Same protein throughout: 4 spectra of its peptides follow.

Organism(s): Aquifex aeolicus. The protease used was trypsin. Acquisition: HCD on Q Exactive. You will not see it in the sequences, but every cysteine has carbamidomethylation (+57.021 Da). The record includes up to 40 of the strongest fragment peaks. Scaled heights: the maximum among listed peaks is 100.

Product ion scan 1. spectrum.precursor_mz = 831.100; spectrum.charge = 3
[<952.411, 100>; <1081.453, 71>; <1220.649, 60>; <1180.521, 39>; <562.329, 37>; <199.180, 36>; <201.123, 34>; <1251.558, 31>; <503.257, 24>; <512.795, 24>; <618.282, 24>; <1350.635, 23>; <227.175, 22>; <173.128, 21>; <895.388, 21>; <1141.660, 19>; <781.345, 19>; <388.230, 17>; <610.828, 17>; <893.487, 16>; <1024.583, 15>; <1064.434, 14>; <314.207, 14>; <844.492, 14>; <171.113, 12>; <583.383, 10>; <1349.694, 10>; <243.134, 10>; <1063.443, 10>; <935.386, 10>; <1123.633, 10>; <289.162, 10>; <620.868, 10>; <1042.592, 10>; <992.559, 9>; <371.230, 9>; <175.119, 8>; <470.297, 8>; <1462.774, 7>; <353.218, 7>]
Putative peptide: IIGSLVFNPTVVAVEGNYDDVNR
Estimated confidence: near certain
Not ruled out: n/a
Ions assigned:
y(1)+ 175.119
y(2)+ 289.162
y(3)+ 388.230
y(4)+ 503.257
y(5)+ 618.282
y(6)+ 781.345
y(7)+ 895.388
y(8)+ 952.411
y(9)+ 1081.453
y(10)+ 1180.521
y(11)+ 1251.558
y(12)+ 1350.635
b(2)+ 227.175
b(4)+ 371.230
b(6)+ 583.383
b(8)+ 844.492
b(10)+ 1042.592
b(11)+ 1141.660
y(8)-NH3+ 935.386
y(9)-H2O+ 1063.443
y(9)-NH3+ 1064.434
b(4)-H2O+ 353.218
b(10)-H2O+ 1024.583
a(2)+ 199.180
IG internal 171.113
SL-CO internal 173.128
SL internal 201.123

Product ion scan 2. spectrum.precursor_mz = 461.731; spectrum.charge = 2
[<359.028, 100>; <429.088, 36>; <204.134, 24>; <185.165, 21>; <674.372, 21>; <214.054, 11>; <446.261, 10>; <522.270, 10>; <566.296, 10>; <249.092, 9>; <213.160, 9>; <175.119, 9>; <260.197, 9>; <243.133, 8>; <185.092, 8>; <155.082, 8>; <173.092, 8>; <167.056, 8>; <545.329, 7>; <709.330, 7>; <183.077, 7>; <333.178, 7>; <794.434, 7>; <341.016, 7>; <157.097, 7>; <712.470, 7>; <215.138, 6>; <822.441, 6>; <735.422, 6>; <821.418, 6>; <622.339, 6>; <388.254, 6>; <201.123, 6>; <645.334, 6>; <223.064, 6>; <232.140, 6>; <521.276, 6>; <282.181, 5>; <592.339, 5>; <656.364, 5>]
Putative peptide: TM[+15.9949]EVLEGK
Estimated confidence: near certain
Not ruled out: n/a
Ions assigned:
y(2)+ 204.134
y(3)+ 333.178
y(4)+ 446.261
y(5)+ 545.329
y(6)+ 674.372
b(2)+ 249.092
y(6)-H2O+ 656.364
b(2)-CH4SO+ 185.092

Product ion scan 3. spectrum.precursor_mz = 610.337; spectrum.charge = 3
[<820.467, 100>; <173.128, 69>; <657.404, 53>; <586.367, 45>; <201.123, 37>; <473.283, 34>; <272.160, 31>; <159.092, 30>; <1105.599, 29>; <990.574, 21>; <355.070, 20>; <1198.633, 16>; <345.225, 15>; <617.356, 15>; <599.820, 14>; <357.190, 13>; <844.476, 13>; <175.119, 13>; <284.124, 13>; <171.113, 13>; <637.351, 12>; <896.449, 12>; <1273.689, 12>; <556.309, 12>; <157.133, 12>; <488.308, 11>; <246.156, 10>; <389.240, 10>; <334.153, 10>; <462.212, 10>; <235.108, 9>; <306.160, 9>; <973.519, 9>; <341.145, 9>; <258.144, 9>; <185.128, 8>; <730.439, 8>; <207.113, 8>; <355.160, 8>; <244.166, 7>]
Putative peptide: SIAIGNPADGIYALQVAR
Estimated confidence: near certain
Not ruled out: n/a
Ions assigned:
y(1)+ 175.119
y(2)+ 246.156
y(3)+ 345.225
y(4)+ 473.283
y(5)+ 586.367
y(6)+ 657.404
y(7)+ 820.467
y(9)+ 990.574
y(10)+ 1105.599
y(12)+ 1273.689
y(12)++ 637.351
b(2)+ 201.123
b(3)+ 272.160
b(6)+ 556.309
b(10)+ 896.449
a(2)+ 173.128
a(3)+ 244.166
IA-CO internal 157.133
IA internal 185.128
YA-CO internal 207.113
YA internal 235.108
PAD internal 284.124
PADG internal 341.145
Probable co-eluting peptide: AVWFQPGAENLEVIEK, 3+, precursor 610.65. Ions: b(2)+ 171.113, b(3)+ 357.190, y(3)+ 389.240, y(4)+ 488.308, y(6)+ 730.439, y(7)+ 844.476, y(8)+ 973.519, y(11)+ 1198.633

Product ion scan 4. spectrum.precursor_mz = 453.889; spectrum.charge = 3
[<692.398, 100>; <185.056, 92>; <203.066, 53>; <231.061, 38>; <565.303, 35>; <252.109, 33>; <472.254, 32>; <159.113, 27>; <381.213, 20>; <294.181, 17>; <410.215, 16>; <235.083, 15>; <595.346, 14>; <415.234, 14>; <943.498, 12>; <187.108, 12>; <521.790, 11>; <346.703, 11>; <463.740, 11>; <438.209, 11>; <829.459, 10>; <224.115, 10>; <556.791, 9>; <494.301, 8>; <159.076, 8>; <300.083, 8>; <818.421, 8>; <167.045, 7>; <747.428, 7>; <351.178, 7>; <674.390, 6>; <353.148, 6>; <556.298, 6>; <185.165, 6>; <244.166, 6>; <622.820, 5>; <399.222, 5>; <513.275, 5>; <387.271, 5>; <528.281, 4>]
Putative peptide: DDSVNHPTLSFK
Estimated confidence: near certain
Not ruled out: n/a
Ions assigned:
y(2)+ 294.181
y(3)+ 381.213
y(4)+ 494.301
y(5)+ 595.346
y(6)+ 692.398
y(6)++ 346.703
y(7)+ 829.459
y(7)++ 415.234
y(8)+ 943.498
y(8)++ 472.254
y(9)++ 521.790
y(10)++ 565.303
y(11)++ 622.820
b(2)+ 231.061
y(6)-H2O+ 674.390
y(8)-NH3++ 463.740
y(9)-NH3++ 513.275
y(10)-H2O++ 556.298
y(10)-NH3++ 556.791
b(3)-H2O+ 300.083
a(2)+ 203.066
SV-CO internal 159.113
SV internal 187.108
NH-CO internal 224.115
NH internal 252.109
VNH internal 351.178
PTLS internal 399.222
SVNH internal 438.209

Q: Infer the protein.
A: Threonine synthase (thrC1, O66864).

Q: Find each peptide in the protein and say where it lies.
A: DDSVNHPTLSFK (98-109), IIGSLVFNPTVVAVEGNYDDVNR (164-186), SIAIGNPADGIYALQVAR (297-314), TMEVLEGK (380-387).

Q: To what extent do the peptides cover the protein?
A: Together they cover 61 out of 409 residues (15%).